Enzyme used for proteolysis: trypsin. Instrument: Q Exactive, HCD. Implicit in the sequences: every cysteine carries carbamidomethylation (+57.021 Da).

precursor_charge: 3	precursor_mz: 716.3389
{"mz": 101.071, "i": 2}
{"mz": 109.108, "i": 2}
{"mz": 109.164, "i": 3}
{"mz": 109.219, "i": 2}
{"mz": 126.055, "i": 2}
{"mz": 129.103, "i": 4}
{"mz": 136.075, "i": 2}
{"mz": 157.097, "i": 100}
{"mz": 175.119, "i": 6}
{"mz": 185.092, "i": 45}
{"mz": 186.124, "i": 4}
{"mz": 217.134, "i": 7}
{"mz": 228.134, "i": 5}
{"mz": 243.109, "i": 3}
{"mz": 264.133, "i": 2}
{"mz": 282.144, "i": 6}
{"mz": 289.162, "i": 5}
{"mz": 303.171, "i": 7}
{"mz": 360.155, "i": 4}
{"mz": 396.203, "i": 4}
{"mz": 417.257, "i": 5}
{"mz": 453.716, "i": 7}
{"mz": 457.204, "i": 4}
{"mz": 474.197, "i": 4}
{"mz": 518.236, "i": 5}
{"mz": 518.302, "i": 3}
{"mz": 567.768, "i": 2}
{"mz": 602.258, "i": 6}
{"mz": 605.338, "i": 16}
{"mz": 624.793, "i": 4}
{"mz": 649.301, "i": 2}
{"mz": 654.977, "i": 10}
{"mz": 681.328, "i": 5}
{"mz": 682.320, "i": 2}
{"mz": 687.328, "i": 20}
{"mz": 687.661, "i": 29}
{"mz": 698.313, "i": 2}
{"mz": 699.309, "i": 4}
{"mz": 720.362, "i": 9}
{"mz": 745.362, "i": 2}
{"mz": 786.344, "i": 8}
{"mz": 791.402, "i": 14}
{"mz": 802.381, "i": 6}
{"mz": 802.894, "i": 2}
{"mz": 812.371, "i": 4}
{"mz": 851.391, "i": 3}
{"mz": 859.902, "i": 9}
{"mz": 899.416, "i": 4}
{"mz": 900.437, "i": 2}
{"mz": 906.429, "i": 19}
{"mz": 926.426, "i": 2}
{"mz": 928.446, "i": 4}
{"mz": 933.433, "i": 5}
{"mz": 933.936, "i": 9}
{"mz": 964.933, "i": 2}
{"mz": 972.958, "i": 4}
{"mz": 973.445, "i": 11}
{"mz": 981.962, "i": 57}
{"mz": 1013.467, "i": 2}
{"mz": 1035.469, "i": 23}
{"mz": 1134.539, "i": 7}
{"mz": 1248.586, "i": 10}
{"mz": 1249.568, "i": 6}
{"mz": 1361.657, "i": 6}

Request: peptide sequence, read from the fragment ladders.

With a charge of 3+, the precursor at m/z 716.3389 amounts to 2145.995 Da as a neutral molecule.

For the y series, read from the C-terminus and start from water plus a proton (19.018):
y1 175.119: +156.101 = R
y2 289.162: +114.043 = N
y3 417.257: +128.095 = K
y4 518.302: +101.045 = T
y5 605.338: +87.036 = S
y6 720.362: +115.024 = D
y7 791.402: +71.040 = A
y8 906.429: +115.027 = D
y9 1035.469: +129.040 = E
y10 1134.539: +99.070 = V
y11 1248.586: +114.047 = N
y12 1361.657: +113.071 = L/I
Subtract the last y ion from the whole peptide (MH+): 785.35 = a gap, not read here

b ladder as read from the N-terminus, with a proton (1.007) as the base:
b2 185.092: +184.085 = a mass that would fit P + S
b3 282.144: +97.052 = P
b? 786.344: +504.200 = a gap, not read here
b? 899.416: +113.072 = L/I
b? 1013.467: +114.051 = N

Result: [184.085 Da]P[504.200 Da]LNVEDADSTKNR, incomplete where a mass is shown. Read L as L or I.

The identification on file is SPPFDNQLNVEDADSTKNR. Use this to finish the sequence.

- SP: calculated 184.085, observed 184.085
- FDNQ: calculated 504.197, observed 504.200
Peptide mass: 2145.993 Da (calculated).

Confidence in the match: very strong, 99%
What each peak is: 101.07 is immonium Q | 157.10 is a2 | 175.12 is y1 | 185.09 is b2 | 228.13 is int(LN) | 243.11 is int(NQ) | 264.13 is b3-H2O | 282.14 is b3 | 289.16 is y2 | 303.17 is y5++ | 360.16 is int(PFD) | 396.20 is y7++ | 417.26 is y3 | 453.72 is y8++ | 474.20 is int(PFDN) | 518.24 is y9++ | 518.30 is y4 | 567.77 is y10++ | 602.26 is int(PFDNQ) | 605.34 is y5 | 624.79 is y11++ | 654.98 is y17+++ | 681.33 is y12++ | 687.33 is y18+++ | 687.66 is y18+++ isotope | 699.31 is int(PPFDNQ) | 720.36 is y6 | 745.36 is y13++ | 786.34 is b7 | 791.40 is y7 | 802.38 is y14++ | 851.39 is y15-NH3++ | 859.90 is y15++ | 899.42 is b8 | 906.43 is y8 | 933.43 is y16++ | 933.94 is y16++ isotope | 972.96 is y17-H2O++ | 973.45 is y17-NH3++ | 981.96 is y17++ | 1013.47 is b9 | 1035.47 is y9 | 1134.54 is y10 | 1248.59 is y11 | 1361.66 is y12